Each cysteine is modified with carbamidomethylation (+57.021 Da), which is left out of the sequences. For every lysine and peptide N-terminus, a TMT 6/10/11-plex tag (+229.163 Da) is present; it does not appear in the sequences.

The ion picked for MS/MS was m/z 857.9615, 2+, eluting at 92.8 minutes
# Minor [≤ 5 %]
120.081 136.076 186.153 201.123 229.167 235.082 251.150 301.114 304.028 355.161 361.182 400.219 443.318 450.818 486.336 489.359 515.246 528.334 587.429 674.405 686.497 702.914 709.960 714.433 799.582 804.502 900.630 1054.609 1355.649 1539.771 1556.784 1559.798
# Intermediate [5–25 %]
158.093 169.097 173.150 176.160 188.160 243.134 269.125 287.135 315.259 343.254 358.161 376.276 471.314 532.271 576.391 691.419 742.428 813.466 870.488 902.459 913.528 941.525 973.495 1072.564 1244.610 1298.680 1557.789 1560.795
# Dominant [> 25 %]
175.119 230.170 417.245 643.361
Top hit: LQGDVAGALEDLER [0.99]
Modifications: only the fixed ones; Formula: C70[13C]4H124N19[15N]O26; Precursor error: -0.9 ppm; Explained intensity: 73%; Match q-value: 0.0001; Protein match: Tetratricopeptide repeat protein 36 (Ttc36, Q8VBW8); Position in protein: 94-107; Observed mass: 1713.908 Da
Peak assignments: 158.093 -> y1-NH3 | 175.119 -> y1 | 230.170 -> intact tag | 243.134 -> LE internal | 287.135 -> y2-NH3 | 301.114 -> QGD internal | 315.259 -> a1 | 343.254 -> b1 | 358.161 -> LED internal | 400.219 -> y3-NH3 | 417.245 -> y3 | 443.318 -> a2 | 471.314 -> b2 | 515.246 -> y4-NH3 | 528.334 -> b3 | 532.271 -> y4 | 643.361 -> b4 | 714.433 -> a5 | 742.428 -> b5 | 813.466 -> b6 | 870.488 -> b7 | 902.459 -> y8 | 913.528 -> a8 | 941.525 -> b8 | 973.495 -> y9 | 1054.609 -> b9 | 1072.564 -> y10 | 1244.610 -> y12 | 1298.680 -> b11 | 1355.649 -> y13-NH3
Probably co-isolated: KVITAFNDGLNHLDSLK, charge 3, m/z 858.17; its peaks: 376.276 -> y1 | 489.359 -> y2 | 576.391 -> y3 | 686.497 -> b2 | 691.419 -> y4 | 799.582 -> b3 | 804.502 -> y5 | 900.630 -> b4

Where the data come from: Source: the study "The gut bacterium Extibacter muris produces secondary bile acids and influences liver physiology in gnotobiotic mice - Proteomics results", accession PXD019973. The specimen is from Mus musculus. The sample: material: liver. Digest: trypsin. The instrument in this experiment was Q Exactive HF.